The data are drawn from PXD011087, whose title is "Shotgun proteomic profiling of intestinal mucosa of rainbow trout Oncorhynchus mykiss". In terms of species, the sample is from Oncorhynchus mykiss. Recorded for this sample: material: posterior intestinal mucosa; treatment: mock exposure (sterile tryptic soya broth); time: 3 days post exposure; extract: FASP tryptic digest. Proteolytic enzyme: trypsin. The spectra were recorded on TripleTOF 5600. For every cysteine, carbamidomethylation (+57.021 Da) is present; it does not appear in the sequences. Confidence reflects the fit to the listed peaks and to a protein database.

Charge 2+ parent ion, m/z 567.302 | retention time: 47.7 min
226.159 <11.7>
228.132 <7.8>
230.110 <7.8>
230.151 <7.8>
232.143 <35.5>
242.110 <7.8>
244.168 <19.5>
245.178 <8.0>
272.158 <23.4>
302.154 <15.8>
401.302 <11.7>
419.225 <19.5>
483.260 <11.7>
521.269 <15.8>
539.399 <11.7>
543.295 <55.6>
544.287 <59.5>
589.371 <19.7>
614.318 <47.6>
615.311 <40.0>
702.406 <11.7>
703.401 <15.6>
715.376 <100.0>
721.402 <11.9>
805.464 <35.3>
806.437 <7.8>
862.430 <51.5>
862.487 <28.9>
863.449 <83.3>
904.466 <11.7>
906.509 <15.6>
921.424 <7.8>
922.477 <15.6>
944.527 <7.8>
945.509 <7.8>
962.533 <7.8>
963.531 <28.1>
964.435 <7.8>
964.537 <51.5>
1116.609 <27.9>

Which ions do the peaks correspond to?
mz,ion
232.143,y2 +GR
543.295,y5 +PVD
614.318,y6 +A
715.376,y7 +T
862.430,y8 +F
272.158,b3 +TGI
419.225,b4 +F
244.168,a3

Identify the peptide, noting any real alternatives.
- TGIFTAPVDGR | 0.99

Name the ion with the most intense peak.
Identity of m/z 715.376: y7 - the last 7 residues (TAPVDGR), charge 1+.

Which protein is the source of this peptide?
EMILIN-1-like (LOC110505904, A0A8C7S876), residues 1075 to 1085 (shared; other genes: 1).

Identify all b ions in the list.
b3 and b4.